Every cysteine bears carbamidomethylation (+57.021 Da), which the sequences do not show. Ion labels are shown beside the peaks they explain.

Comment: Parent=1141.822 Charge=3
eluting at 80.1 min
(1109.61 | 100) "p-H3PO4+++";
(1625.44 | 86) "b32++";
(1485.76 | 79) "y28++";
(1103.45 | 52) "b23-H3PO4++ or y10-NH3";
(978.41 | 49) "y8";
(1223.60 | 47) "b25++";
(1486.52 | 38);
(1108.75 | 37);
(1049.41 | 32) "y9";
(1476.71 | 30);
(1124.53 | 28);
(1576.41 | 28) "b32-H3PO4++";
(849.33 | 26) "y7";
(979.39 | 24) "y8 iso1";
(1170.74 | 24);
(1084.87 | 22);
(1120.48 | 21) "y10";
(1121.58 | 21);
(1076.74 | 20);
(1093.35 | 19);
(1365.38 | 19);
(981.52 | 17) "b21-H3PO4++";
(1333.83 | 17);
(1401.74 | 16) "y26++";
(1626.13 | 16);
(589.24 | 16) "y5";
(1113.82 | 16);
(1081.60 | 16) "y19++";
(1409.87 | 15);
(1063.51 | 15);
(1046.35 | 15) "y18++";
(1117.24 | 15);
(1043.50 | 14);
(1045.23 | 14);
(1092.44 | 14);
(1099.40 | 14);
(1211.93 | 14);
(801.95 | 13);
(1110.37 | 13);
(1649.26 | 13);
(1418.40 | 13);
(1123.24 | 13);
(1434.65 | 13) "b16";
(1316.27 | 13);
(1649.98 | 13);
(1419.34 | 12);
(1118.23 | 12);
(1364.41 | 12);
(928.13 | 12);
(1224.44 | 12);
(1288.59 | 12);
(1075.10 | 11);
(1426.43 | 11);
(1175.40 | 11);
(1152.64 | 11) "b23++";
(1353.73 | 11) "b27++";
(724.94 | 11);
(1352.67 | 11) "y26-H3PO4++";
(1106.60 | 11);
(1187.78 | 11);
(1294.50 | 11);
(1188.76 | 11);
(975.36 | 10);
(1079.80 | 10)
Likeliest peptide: LGGLLPAGGENGPEATDVS(+79.97)DEDEAAEMEDEAVR
Confidence: favoured
Other contenders: LGGLLPAGGENGPEAT(+79.97)DVSDEDEAAEMEDEAVR (outside chance)
Organism: Mus musculus

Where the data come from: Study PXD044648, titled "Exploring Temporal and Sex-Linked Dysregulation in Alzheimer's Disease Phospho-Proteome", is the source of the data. This sample is of Mus musculus origin. Sample details: material: hippocampus; time: 9 months of age; extract: TiO2-enriched phosphopeptides. Protease: trypsin. Tandem mass spectra were obtained on LTQ Orbitrap Elite by means of CID fragmentation. The fragment scans are low resolution (about ±0.5 m/z).